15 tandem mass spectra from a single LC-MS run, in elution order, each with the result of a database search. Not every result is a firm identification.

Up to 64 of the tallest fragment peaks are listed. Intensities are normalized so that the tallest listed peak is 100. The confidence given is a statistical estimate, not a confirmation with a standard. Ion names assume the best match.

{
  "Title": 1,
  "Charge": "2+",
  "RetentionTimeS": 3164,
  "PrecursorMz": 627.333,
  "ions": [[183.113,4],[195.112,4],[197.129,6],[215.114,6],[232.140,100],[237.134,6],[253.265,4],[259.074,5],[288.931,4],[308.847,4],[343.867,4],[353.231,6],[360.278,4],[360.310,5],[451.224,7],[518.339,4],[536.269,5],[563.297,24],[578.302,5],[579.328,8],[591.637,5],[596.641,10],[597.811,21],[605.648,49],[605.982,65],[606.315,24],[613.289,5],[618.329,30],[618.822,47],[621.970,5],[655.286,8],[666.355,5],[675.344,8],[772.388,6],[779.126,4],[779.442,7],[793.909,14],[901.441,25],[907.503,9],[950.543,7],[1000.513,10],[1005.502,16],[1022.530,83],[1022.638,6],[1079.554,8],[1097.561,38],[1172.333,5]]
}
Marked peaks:
232.140 y2+
675.344 y6+
901.441 y8+
451.224 y8++
1000.513 y9+
1097.561 y10+
353.231 b3+
579.328 b5+
666.355 b6+
779.442 b7+
907.503 b8+
1022.530 b9+
1079.554 b10+
215.114 y2-NH3+
237.134 b2-NH3+
1005.502 b9-NH3+
618.329 parent-H2O++
618.822 parent-NH3++
197.129 int PV
Candidates, best first:
- RPVPESLQDGR | 99%
Cleavages seen: 9 of 10
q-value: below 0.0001
Source protein: pre-crRNA processing endonuclease (CT1134, Q8KDC0)
Position in protein: 124-134
Order not fixed by the main ion series: P4-E5

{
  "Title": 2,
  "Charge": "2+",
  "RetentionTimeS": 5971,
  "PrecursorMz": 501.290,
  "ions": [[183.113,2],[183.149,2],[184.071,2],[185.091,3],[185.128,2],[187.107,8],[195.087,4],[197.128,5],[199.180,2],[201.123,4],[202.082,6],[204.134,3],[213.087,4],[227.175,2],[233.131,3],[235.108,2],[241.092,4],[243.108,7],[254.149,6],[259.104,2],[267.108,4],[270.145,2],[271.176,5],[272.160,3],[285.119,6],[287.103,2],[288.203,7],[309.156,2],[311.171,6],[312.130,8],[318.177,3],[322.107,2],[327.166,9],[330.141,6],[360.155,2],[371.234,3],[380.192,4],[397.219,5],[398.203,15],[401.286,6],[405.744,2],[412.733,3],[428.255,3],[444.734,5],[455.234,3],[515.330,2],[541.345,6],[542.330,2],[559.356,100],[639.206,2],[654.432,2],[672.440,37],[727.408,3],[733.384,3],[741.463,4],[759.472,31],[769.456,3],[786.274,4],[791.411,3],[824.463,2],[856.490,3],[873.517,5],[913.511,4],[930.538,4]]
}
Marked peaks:
288.203 y2+
401.286 y3+
559.356 y5+
672.440 y6+
759.472 y7+
873.517 y8+
930.538 y9+
243.108 b3+
330.141 b4+
271.176 y2-NH3+
541.345 y5-H2O+
542.330 y5-NH3+
654.432 y6-H2O+
741.463 y7-H2O+
371.234 y7-H2O++
856.490 y8-NH3+
428.255 y8-H2O++
913.511 y9-NH3+
312.130 b4-H2O+
183.113 int SL-H2O
184.071 int NS-H2O
199.180 int LL-CO
201.123 int SL
202.082 int NS
227.175 int LL
241.092 int GNS-H2O
254.149 int LGT-H2O
259.104 int GNS
272.160 int LGT
Candidates, best first:
- AGNSLGTLLR | 99%
Cleavages seen: 7 of 9
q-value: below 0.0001
Source protein: DNA mismatch repair protein MutL (mutL, Q8KAX3)
Position in protein: 116-125
Order not fixed by the main ion series: G6-T7, L9-R10

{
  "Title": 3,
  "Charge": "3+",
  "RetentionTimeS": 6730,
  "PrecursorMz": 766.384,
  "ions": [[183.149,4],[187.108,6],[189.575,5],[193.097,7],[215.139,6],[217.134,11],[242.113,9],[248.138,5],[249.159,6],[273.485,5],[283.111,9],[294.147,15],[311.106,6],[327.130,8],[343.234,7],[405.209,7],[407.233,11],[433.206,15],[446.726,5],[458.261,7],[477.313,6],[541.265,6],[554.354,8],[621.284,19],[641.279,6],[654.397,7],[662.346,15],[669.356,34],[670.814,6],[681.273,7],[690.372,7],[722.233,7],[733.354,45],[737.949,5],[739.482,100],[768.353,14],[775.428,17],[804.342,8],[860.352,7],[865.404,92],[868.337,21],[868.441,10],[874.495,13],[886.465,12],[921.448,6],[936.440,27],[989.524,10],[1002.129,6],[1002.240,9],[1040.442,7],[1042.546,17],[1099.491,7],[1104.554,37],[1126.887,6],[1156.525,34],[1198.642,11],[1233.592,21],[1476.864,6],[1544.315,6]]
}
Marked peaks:
405.209 y3+
621.284 y5+
768.353 y6+
865.404 y7+
433.206 y7++
936.440 y8+
1156.525 y10+
886.465 b9+
1042.546 b11+
1198.642 b13+
Candidates, best first:
- KVIGANDTSVGVGYAPFSETER | 90%
Cleavages seen: 9 of 21
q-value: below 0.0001
Source protein: S-adenosylmethionine synthase, archaeal-type (CT0540, Q8KEZ2)
Position in protein: 151-172
Order not fixed by the main ion series: K1-S9, V10-G11, S18-E19, T20-R22

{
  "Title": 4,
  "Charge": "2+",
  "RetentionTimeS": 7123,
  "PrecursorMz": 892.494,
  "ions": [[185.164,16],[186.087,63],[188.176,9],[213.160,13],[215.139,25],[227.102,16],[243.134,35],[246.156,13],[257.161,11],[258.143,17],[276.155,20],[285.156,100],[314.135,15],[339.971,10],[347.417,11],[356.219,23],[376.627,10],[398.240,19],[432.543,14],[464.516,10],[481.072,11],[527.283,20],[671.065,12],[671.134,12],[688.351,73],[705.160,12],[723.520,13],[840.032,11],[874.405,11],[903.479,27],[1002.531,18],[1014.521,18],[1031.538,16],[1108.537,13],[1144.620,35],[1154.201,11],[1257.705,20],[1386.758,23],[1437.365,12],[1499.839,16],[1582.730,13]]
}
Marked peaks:
276.155 y2+
688.351 y6+
903.479 y8+
1031.538 y9+
1144.620 y10+
1257.705 y11+
1386.758 y12+
1499.839 y13+
186.087 b2+
285.156 b3+
398.240 b4+
527.283 b5+
258.143 y2-H2O+
257.161 a3+
185.164 int VI-CO
213.160 int VI
215.139 int IE-CO
227.102 int PE
243.134 int IE
314.135 int PES
356.219 int IEL
Candidates, best first:
- NAVIELLQSKPESVEK | 99%
Cleavages seen: 9 of 15
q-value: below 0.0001
Source protein: SpoU rRNA methylase family protein (CT1627, Q8KC03)
Position in protein: 23-38
Order not fixed by the main ion series: N1-A2, S9-K10, P11-V14, E15-K16

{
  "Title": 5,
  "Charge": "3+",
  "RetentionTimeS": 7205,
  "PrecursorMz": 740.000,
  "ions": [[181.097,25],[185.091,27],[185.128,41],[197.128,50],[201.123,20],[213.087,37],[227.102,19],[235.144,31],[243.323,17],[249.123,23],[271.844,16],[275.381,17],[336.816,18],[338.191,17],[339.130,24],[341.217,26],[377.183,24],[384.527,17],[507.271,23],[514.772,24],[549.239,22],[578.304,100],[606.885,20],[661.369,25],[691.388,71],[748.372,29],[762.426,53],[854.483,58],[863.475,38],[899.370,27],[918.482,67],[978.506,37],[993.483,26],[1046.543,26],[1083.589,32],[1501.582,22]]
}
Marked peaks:
507.271 y4+
578.304 y5+
691.388 y6+
762.426 y7+
863.475 y8+
978.506 y9+
377.183 b3+
899.370 b7+
235.144 a2+
Candidates, best first:
- YVNFM[+15.9949]NNPDEDTAIAQFGR | 90%
Cleavages seen: 8 of 18
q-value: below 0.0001
Source protein: Alpha-amylase family protein (CT0304, Q8KFM2)
Position in protein: 645-663
Order not fixed by the main ion series: Y1-N3, F4-N7, P8-E10, Q16-R19

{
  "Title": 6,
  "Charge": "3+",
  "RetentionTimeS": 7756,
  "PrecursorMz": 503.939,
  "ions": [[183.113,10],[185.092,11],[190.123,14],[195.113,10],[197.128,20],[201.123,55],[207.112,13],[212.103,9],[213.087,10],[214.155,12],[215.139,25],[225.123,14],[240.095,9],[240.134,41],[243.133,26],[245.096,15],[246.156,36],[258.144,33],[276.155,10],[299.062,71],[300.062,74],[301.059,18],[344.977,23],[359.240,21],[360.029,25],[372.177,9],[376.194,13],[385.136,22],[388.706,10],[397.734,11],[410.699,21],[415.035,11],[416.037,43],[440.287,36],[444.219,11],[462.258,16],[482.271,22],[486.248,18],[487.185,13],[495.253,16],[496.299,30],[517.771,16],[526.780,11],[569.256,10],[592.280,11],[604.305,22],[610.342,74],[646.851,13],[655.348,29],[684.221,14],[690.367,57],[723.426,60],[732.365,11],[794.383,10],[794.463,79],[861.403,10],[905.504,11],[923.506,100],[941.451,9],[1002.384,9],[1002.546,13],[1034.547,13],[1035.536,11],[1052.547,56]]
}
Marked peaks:
246.156 y2+
359.240 y3+
496.299 y4+
610.342 y5+
723.426 y6+
794.463 y7+
397.734 y7++
923.506 y8+
462.258 y8++
1052.547 y9+
526.780 y9++
655.348 y12++
201.123 b2+
258.144 b3+
1034.547 y9-H2O+
517.771 y9-H2O++
183.113 b2-H2O+
240.134 b3-H2O+
215.139 int LE-CO
225.123 int LE-H2O
243.133 int LE
372.177 int LEE
Candidates, best first:
- TVGSLEEALNHIAR | 99%
Cleavages seen: 10 of 13
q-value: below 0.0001
Source protein: Gamma-glutamyl phosphate reductase (proA, Q8KCE9)
Position in protein: 324-337
Order not fixed by the main ion series: T1-V2, S4-L5, A13-R14

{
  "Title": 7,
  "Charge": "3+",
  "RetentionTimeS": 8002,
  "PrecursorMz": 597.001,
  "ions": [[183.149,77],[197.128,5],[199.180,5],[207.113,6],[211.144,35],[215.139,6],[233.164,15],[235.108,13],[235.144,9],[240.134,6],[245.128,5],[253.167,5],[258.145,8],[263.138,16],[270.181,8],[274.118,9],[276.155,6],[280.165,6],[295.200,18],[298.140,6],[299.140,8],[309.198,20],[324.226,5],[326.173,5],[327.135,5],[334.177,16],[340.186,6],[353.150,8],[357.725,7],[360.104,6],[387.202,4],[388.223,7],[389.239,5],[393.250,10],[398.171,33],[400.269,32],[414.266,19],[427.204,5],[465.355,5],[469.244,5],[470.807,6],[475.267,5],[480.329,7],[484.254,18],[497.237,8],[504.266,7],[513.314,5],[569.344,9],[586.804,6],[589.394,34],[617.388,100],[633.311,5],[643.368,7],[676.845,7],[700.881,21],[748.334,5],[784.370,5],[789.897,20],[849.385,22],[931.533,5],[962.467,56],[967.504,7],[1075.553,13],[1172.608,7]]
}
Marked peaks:
276.155 y2+
389.239 y3+
504.266 y4+
633.311 y5+
748.334 y6+
849.385 y7+
962.467 y8+
1075.553 y9+
1172.608 y10+
586.804 y10++
480.329 b4+
617.388 b5+
309.198 b5++
357.725 b6++
414.266 b7++
470.807 b8++
643.368 b11++
700.881 b12++
258.145 y2-H2O+
253.167 b2-NH3+
589.394 a5+
324.226 int PIL
360.104 int DED
Candidates, best first:
- IRIPHPILTDEDLEK | 99%
Cleavages seen: 10 of 14
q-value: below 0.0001
Source protein: Glutamate synthase [NADPH] large chain (gltB, Q8KFC6)
Position in protein: 569-583
Order not fixed by the main ion series: I1-P4, E14-K15

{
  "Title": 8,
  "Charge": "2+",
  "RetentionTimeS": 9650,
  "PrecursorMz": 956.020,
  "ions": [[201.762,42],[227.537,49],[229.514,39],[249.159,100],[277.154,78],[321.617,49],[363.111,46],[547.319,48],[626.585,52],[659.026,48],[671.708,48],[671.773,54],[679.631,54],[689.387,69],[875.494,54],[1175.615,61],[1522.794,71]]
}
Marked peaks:
547.319 y5+
689.387 y7+
875.494 y9+
277.154 b2+
249.159 a2+
Candidates, best first:
- YILFSLNNASVAAISTAR | 60%

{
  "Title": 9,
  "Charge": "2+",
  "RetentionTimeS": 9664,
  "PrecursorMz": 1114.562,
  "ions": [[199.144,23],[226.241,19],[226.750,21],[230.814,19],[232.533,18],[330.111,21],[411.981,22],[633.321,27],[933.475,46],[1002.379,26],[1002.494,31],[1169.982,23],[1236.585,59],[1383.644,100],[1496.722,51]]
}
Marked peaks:
933.475 y9+
1236.585 y12+
1383.644 y13+
1496.722 y14+
199.144 b2+
Candidates, best first:
- VVFDTGLLFSTDSATLNANSR | 90%
Cleavages seen: 5 of 20
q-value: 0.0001
Source protein: OmpA family protein (CT1353, Q8KCR0)
Position in protein: 106-126
Order not fixed by the main ion series: F3-L7, S10-D12, S13-R21

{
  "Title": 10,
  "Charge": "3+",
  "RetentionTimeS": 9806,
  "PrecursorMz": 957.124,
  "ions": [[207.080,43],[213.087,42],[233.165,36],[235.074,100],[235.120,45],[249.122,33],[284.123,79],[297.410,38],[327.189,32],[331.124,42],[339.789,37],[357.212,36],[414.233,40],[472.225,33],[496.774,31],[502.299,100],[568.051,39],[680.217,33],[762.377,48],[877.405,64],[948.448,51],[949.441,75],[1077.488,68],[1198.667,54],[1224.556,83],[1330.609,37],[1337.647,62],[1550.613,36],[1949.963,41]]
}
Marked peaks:
502.299 y5+
762.377 y7+
877.405 y8+
948.448 y9+
1077.488 y10+
1224.556 y11+
1337.647 y12+
235.074 b2+
357.212 y3-NH3+
207.080 a2+
331.124 int SGAD
414.233 int KDAV
Candidates, best first:
- M[+15.9949]SGADLEQASLKDAVLFEADMEGANLK | 90%
Cleavages seen: 8 of 26
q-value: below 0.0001
Source protein: Pentapeptide repeat family protein (CT2067, Q8KAT8)
Position in protein: 145-171
Order not fixed by the main ion series: M1-S2, G3-V15, M21-E22, G23-K27

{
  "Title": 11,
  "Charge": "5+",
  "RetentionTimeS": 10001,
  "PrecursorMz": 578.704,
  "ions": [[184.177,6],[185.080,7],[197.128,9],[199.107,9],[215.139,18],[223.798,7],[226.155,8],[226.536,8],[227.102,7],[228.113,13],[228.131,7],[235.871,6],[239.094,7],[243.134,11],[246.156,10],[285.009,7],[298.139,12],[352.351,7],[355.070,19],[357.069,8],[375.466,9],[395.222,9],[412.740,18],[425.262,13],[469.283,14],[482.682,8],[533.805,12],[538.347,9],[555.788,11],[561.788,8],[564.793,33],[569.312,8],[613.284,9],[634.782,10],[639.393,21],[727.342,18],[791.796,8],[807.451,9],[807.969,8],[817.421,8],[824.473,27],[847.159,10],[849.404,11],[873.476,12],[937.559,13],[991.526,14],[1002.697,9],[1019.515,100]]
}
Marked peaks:
425.262 y3+
538.347 y4+
639.393 y5+
824.473 y7+
412.740 y7++
937.559 y8+
469.283 y8++
533.805 y9++
613.284 b11++
727.342 b13++
807.451 y7-NH3+
298.139 int PEA
Candidates, best first:
- GKPEAMPEHFTIDVSALELGQTLHIR | 90%
Cleavages seen: 8 of 25
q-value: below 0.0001
Source protein: Large ribosomal subunit protein bL25 (rplY, Q8KCQ1)
Position in protein: 133-158
Order not fixed by the main ion series: G1-T11, I12-D13, V14-L17, G20-Q21, H24-R26

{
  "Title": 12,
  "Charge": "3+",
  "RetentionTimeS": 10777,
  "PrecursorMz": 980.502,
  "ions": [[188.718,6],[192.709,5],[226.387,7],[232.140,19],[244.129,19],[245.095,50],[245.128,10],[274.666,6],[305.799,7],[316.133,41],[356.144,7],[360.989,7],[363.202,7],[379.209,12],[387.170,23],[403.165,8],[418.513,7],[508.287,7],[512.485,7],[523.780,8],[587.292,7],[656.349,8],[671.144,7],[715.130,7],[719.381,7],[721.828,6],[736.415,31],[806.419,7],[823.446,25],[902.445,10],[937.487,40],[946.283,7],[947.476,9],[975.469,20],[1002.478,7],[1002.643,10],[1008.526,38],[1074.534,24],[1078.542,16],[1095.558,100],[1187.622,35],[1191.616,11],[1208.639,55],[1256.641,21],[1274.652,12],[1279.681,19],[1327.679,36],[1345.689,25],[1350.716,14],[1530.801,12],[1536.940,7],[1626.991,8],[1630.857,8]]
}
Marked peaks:
232.140 y2+
379.209 y3+
736.415 y6+
823.446 y7+
937.487 y8+
1008.526 y9+
1095.558 y10+
1208.639 y11+
1279.681 y12+
1350.716 y13+
244.129 b3+
975.469 b9+
1074.534 b10+
1187.622 b11+
1274.652 b12+
1345.689 b13+
719.381 y6-NH3+
806.419 y7-NH3+
1191.616 y11-NH3+
1530.801 y15-CH4SO+
1256.641 b12-H2O+
1327.679 b13-H2O+
947.476 a9+
245.095 int PM[+15.9949]
245.128 int PF
316.133 int APM[+15.9949]
387.170 int APM[+15.9949]A
403.165 int SAPM[+15.9949]
Candidates, best first:
- TAAFYNVAHVLSAPM[+15.9949]AALSANSPFLFGR | 99%
Cleavages seen: 16 of 27
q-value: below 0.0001
Source protein: Glutamate--cysteine ligase (CT1876, Q8KBB3)
Position in protein: 211-238
Order not fixed by the main ion series: T1-A3, F4-H9, P14-M15, P23-L25, G27-R28

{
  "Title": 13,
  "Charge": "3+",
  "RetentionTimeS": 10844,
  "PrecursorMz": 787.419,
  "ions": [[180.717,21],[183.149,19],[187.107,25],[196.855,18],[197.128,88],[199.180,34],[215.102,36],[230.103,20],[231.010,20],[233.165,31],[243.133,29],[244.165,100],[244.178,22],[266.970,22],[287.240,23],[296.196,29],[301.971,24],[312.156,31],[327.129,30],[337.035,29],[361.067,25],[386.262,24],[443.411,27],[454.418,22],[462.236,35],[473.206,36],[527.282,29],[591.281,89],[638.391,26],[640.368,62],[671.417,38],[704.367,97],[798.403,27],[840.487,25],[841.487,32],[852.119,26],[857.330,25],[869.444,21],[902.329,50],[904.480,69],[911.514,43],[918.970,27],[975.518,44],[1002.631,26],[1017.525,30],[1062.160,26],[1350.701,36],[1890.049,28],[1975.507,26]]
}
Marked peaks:
244.165 y2+
462.236 y4+
591.281 y5+
704.367 y6+
904.480 y8+
975.518 y9+
1350.701 y12+
869.444 y16++
918.970 y17++
215.102 b2+
527.282 y5-CH4SO+
640.368 y6-CH4SO+
840.487 y8-CH4SO+
911.514 y9-CH4SO+
187.107 a2+
296.196 int PVV
Candidates, best first:
- VDLPVVGDSKDFLASLIEAM[+15.9949]PK | 90%
Cleavages seen: 10 of 21
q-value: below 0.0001
Source protein: Acetolactate synthase (ilvB, Q8KER5)
Position in protein: 318-339
Order not fixed by the main ion series: V1-D2, L3-V5, G7-K10, D11-L13, S15-L16, A19-M20, P21-K22

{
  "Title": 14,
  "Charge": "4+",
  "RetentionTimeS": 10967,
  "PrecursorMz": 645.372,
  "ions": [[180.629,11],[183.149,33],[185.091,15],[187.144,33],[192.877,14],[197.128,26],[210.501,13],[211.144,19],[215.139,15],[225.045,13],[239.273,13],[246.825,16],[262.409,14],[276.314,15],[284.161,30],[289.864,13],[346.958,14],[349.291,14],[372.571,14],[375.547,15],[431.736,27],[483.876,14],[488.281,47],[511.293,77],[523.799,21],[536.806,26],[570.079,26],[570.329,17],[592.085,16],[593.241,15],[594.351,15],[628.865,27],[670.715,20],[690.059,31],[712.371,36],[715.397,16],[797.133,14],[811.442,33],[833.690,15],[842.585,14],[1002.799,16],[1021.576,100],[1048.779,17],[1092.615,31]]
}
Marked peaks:
488.281 y4+
712.371 y6+
811.442 y7+
1021.576 y9+
511.293 y9++
1092.615 y10+
670.715 y18+++
570.079 y21++++
215.139 b2+
594.351 y11-H2O++
197.128 b2-H2O+
284.161 b3-H2O+
536.806 b11-NH3++
187.144 a2+
183.149 int PL-CO
185.091 int SP
211.144 int PL
570.329 y21++++ isotope
Candidates, best first:
- LTSPLGPGRPLHFLAPLVSHVVDR | 90%
Cleavages seen: 8 of 23
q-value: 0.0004
Source protein: Lysophospholipase L2, putative (CT2271, Q8KA96)
Position in protein: 121-144
Order not fixed by the main ion series: L1-T2, P4-G6, P7-L14, P16-L17, S19-H20, V21-R24

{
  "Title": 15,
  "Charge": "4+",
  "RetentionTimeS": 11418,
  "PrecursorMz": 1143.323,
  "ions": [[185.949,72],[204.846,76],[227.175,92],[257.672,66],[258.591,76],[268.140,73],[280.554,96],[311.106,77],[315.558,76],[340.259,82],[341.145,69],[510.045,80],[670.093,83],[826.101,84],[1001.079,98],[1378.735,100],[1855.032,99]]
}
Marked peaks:
1378.735 y12+
227.175 b2+
340.259 b3+
Candidates, best first:
- LLILDM[+15.9949]VIDDPENPNFDYLSHYILGAGM[+15.9949]PFSVLGFKEQAR | 60%

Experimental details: Sample from Chlorobaculum tepidum TLS. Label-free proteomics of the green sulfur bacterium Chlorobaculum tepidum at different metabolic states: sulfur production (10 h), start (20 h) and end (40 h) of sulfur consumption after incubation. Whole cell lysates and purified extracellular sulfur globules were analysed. Conditions of this sample: material: whole cell lysate; time: 40 hours post incubation. Proteolytic enzyme: trypsin. The fragmentation method was HCD.